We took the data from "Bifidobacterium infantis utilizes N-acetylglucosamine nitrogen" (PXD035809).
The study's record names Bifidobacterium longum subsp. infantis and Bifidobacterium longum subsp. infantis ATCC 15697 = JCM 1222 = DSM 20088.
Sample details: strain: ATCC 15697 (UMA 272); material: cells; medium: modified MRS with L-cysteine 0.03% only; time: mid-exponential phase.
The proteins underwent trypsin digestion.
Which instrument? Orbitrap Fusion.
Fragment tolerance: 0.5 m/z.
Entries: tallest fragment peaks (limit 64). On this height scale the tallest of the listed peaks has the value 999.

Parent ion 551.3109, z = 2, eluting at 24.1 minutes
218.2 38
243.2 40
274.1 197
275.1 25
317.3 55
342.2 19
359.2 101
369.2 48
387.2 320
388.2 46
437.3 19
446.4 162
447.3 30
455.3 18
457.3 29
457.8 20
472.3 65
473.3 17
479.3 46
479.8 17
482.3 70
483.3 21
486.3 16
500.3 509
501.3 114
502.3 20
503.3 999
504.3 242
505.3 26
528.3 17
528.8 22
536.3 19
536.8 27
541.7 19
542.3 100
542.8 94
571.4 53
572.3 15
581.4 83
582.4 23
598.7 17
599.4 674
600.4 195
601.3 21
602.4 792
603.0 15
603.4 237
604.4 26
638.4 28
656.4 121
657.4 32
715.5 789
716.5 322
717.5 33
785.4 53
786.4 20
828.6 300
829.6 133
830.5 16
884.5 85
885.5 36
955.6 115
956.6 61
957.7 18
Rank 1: SGEILVGEVAK
Estimated probability: 99%
Elemental formula: C48H84N12O17
Theoretical neutral mass: 1100.6077 Da
Mass error: -0.4 ppm
Intensity explained: 89%
Bond coverage: 9 of 10
Species: Bifidobacterium longum
Marked peaks: 218.2 = y2, 317.3 = y3, 446.4 = y4, 503.3 = y5, 602.4 = y6, 715.5 = y7, 828.6 = y8, 479.3 = y9²⁺, 274.1 = b3, 387.2 = b4, 500.3 = b5, 599.4 = b6, 656.4 = b7, 785.4 = b8, 884.5 = b9, 955.6 = b10, 369.2 = b4-H2O, 482.3 = b5-H2O, 581.4 = b6-H2O, 638.4 = b7-H2O, 359.2 = a4, 472.3 = a5, 571.4 = a6, 542.3 = prec-H2O²⁺, 388.2 = b4 isotope, 447.3 = y4 isotope, 483.3 = b5-H2O isotope, 501.3 = b5 isotope, 504.3 = y5 isotope, 582.4 = b6-H2O isotope, 600.4 = b6 isotope, 657.4 = b7 isotope, 716.5 = y7 isotope, 786.4 = b8 isotope, 829.6 = y8 isotope, 885.5 = b9 isotope, 956.6 = b10 isotope